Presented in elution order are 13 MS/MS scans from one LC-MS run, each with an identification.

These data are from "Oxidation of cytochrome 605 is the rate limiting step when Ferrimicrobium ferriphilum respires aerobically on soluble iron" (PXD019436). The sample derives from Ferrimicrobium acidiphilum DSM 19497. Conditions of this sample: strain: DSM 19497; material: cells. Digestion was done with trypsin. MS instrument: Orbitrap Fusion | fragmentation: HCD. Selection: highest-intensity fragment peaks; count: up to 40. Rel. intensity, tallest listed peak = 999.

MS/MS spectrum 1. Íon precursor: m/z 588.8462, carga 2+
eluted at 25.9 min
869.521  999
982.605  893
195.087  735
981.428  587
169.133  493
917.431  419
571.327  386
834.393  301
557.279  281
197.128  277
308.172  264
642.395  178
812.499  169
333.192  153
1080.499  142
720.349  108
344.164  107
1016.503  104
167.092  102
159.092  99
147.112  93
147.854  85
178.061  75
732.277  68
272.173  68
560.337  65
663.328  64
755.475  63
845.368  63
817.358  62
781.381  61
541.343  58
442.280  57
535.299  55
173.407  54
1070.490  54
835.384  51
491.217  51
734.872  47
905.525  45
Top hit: GHLGGLTVAVPR
Reliability: 99%
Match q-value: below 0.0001
Matched peaks: 869.521 -> y9, 982.605 -> y10, 195.087 -> b2, 169.133 -> VP-CO internal, 197.128 -> VP internal, 308.172 -> b3, 642.395 -> y6, 812.499 -> y8, 167.092 -> a2, 272.173 -> y2, 560.337 -> y11^2, 755.475 -> y7, 541.343 -> y5, 442.280 -> y4, 535.299 -> b6, 905.525 -> b10

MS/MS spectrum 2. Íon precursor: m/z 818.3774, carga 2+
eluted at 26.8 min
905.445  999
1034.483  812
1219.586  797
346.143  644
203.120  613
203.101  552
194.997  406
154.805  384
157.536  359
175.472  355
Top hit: MVDAGQEQEAM[+15.9949]LAAR
Reliability: 90%
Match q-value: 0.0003
Matched peaks: 905.445 -> y8, 1034.483 -> y9, 1219.586 -> y11, 346.143 -> b3, 203.120 -> a2

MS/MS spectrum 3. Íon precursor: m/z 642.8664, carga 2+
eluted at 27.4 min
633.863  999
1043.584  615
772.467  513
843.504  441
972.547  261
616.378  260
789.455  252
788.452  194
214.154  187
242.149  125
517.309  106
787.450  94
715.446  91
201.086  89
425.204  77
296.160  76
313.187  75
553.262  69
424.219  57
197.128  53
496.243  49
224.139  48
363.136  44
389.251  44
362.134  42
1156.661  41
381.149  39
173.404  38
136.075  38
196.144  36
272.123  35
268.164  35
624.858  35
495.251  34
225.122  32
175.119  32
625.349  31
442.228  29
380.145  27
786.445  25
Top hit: QLAEAGVVQTIR
Reliability: 99%
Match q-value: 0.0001
Matched peaks: 633.863 -> precursor-H2O^2, 1043.584 -> y10, 772.467 -> y7, 843.504 -> y8, 972.547 -> y9, 616.378 -> y5, 214.154 -> a2, 242.149 -> b2, 517.309 -> y4, 715.446 -> y6, 201.086 -> AE internal, 425.204 -> b4-NH3, 296.160 -> b3-NH3, 313.187 -> b3, 553.262 -> b6-NH3, 424.219 -> b4-H2O, 496.243 -> b5-NH3, 224.139 -> b2-H2O, 389.251 -> y3, 1156.661 -> y11, 272.123 -> AEA internal, 495.251 -> b5-H2O, 225.122 -> b2-NH3, 175.119 -> y1, 442.228 -> b4

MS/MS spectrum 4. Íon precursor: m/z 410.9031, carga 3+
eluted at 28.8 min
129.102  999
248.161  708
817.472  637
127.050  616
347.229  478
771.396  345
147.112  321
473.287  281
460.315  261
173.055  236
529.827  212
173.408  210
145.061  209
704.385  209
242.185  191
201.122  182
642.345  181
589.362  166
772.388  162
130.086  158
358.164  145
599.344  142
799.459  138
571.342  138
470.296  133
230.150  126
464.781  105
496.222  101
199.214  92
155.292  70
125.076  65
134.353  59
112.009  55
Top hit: GDLKLDELVTK
Reliability: 99%
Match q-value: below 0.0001
Matched peaks: 129.102 -> y1-H2O, 248.161 -> y2, 817.472 -> y7, 347.229 -> y3, 771.396 -> b7, 147.112 -> y1, 473.287 -> y8^2, 460.315 -> y4, 173.055 -> b2, 529.827 -> y9^2, 145.061 -> a2, 704.385 -> y6, 242.185 -> LK internal, 201.122 -> VT internal, 642.345 -> b6, 589.362 -> y5, 130.086 -> y1-NH3, 358.164 -> LDE internal, 799.459 -> y7-H2O, 571.342 -> y5-H2O, 470.296 -> DLKL internal, 230.150 -> y2-H2O

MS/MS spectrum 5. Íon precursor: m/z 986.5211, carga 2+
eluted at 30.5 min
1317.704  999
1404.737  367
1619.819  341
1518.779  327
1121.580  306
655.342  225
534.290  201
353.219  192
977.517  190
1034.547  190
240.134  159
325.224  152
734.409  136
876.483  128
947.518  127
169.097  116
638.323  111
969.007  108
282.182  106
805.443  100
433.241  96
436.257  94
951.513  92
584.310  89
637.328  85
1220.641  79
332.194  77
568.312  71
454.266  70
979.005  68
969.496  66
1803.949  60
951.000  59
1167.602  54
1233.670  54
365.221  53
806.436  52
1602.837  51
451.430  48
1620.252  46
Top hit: APALTNSPVSSAAASITTGGAK
Reliability: 99%
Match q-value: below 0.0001
Matched peaks: 1317.704 -> y15, 1404.737 -> y16, 1619.819 -> y18, 1518.779 -> y17, 1121.580 -> y13, 655.342 -> b7, 534.290 -> y6, 353.219 -> b4, 977.517 -> precursor-H2O^2, 1034.547 -> y12, 240.134 -> b3, 325.224 -> a4, 734.409 -> y8, 876.483 -> y10, 947.518 -> y11, 169.097 -> b2, 282.182 -> PAL internal, 805.443 -> y9, 433.241 -> y5, 436.257 -> b5-H2O, 637.328 -> b7-H2O, 1220.641 -> y14, 332.194 -> y4, 568.312 -> b6, 454.266 -> b5, 1803.949 -> y20, 951.000 -> y21^2, 1167.602 -> b13

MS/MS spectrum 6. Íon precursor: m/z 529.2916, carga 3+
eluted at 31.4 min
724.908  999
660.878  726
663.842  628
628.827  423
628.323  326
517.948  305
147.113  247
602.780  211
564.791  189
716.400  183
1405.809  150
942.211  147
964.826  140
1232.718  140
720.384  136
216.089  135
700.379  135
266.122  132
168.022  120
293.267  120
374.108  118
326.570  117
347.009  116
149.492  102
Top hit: HQFGRPIGSFQAIK
Reliability: 90%
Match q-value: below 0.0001
Matched peaks: 724.908 -> y13^2, 660.878 -> y12^2, 663.842 -> b12^2, 628.827 -> b11^2 M+1, 628.323 -> b11^2, 147.113 -> y1, 716.400 -> y13-NH3^2, 720.384 -> b13^2

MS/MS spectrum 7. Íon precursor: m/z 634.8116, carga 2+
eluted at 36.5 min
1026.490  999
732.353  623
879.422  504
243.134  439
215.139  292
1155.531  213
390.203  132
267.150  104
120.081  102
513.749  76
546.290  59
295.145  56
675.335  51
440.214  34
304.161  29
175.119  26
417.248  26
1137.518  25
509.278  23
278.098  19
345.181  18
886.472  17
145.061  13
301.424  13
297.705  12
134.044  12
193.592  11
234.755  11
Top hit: IEFFGEEIER
Reliability: 99%
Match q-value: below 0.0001
Matched peaks: 1026.490 -> y8, 732.353 -> y6, 879.422 -> y7, 243.134 -> b2, 215.139 -> a2, 1155.531 -> y9, 390.203 -> b3, 267.150 -> FF-CO internal, 120.081 -> Imm-F, 513.749 -> y8^2, 546.290 -> y4, 295.145 -> FF internal, 675.335 -> y5, 440.214 -> y7^2, 304.161 -> y2, 175.119 -> y1, 417.248 -> y3, 1137.518 -> y9-H2O

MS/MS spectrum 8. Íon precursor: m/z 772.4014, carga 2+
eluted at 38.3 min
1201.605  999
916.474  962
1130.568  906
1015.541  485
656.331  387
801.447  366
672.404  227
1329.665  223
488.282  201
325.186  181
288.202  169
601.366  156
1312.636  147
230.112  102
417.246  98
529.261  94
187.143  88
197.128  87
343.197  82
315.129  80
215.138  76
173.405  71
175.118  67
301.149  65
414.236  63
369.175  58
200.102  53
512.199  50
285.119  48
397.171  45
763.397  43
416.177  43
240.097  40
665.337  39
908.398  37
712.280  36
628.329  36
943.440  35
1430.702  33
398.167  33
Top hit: LTQADVDEALAEIR
Reliability: 99%
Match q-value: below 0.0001
Matched peaks: 1201.605 -> y11, 916.474 -> y8, 1130.568 -> y10, 1015.541 -> y9, 656.331 -> y12-H2O^2, 801.447 -> y7, 672.404 -> y6, 1329.665 -> y12, 488.282 -> y4, 325.186 -> b3-H2O, 288.202 -> y2, 601.366 -> y5, 1312.636 -> y12-NH3, 230.112 -> TQ internal, 417.246 -> y3, 529.261 -> b5, 187.143 -> a2, 197.128 -> b2-H2O, 343.197 -> b3, 315.129 -> QAD internal, 215.138 -> b2, 175.118 -> y1, 301.149 -> TQA internal, 414.236 -> b4, 200.102 -> QA internal, 763.397 -> precursor-H2O^2, 416.177 -> TQAD internal, 665.337 -> y12^2, 628.329 -> b6, 943.440 -> b9, 1430.702 -> y13

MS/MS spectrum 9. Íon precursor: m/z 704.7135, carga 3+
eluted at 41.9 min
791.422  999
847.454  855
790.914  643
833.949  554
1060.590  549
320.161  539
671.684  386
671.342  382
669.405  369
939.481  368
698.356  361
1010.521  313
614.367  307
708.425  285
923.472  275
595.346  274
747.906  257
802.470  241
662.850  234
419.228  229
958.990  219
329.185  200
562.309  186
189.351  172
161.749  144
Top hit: GVYVISVAAELAGMHPQTLR
Reliability: 90%
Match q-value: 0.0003
Matched peaks: 791.422 -> y15^2 M+1, 847.454 -> y16^2, 790.914 -> y15^2, 320.161 -> b3, 939.481 -> y8, 1010.521 -> y9, 614.367 -> y5, 419.228 -> b4, 329.185 -> SVAA internal, 562.309 -> y10^2

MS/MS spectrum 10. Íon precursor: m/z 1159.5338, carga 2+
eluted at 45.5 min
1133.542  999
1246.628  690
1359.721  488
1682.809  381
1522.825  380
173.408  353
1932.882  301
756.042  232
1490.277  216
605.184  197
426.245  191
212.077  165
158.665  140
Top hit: GAEQSYC[+57.0215]YLLSEAETAVAEAR
Reliability: 90%
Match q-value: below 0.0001
Matched peaks: 1133.542 -> y11, 1246.628 -> y12, 1359.721 -> y13, 1682.809 -> y15, 1932.882 -> y17

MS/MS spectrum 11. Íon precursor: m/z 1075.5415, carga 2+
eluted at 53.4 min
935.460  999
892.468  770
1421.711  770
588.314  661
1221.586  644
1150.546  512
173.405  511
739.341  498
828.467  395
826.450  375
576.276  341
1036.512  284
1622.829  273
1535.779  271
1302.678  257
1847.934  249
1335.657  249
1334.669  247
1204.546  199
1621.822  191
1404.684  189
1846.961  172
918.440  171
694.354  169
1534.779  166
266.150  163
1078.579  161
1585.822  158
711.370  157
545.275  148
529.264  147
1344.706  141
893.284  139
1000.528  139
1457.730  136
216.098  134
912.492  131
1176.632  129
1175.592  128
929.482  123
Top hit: AELNTSLSLANTPVYSNNNK
Reliability: 99%
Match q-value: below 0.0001
Matched peaks: 935.460 -> y8, 1421.711 -> y13, 1221.586 -> y11, 1150.546 -> y10, 739.341 -> y6, 576.276 -> y5, 1036.512 -> y9, 1622.829 -> y15 M+1, 1535.779 -> y14 M+1, 1334.669 -> y12, 1204.546 -> y11-NH3, 1621.822 -> y15, 1404.684 -> y13-NH3, 918.440 -> y8-NH3, 1534.779 -> y14, 711.370 -> b7-H2O, 529.264 -> b5, 1000.528 -> b10, 216.098 -> NT internal, 929.482 -> b9

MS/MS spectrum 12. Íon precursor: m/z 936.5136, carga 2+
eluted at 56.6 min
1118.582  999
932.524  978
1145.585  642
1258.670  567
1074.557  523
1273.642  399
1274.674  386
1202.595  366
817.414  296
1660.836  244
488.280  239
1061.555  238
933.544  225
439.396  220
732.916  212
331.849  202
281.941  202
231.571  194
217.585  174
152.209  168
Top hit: VLIGTNGVGEPTFVNAVGK
Reliability: 90%
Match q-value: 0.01
Matched peaks: 1118.582 -> y11, 932.524 -> y9, 1274.674 -> y13, 488.280 -> y5, 1061.555 -> y10

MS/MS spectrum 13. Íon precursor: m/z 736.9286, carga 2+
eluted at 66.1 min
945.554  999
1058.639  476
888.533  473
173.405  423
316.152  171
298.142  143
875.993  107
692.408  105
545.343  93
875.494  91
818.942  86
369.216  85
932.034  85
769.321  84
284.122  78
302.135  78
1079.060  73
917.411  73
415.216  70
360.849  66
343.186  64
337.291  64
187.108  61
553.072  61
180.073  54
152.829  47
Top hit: IDSVLGPVFGLTVR
Reliability: 90%
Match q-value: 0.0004
Matched peaks: 945.554 -> y9, 1058.639 -> y10, 888.533 -> y8, 316.152 -> b3, 298.142 -> b3-H2O, 692.408 -> y6, 545.343 -> y5, 284.122 -> DSV-H2O internal, 302.135 -> DSV internal, 415.216 -> b4, 187.108 -> SV internal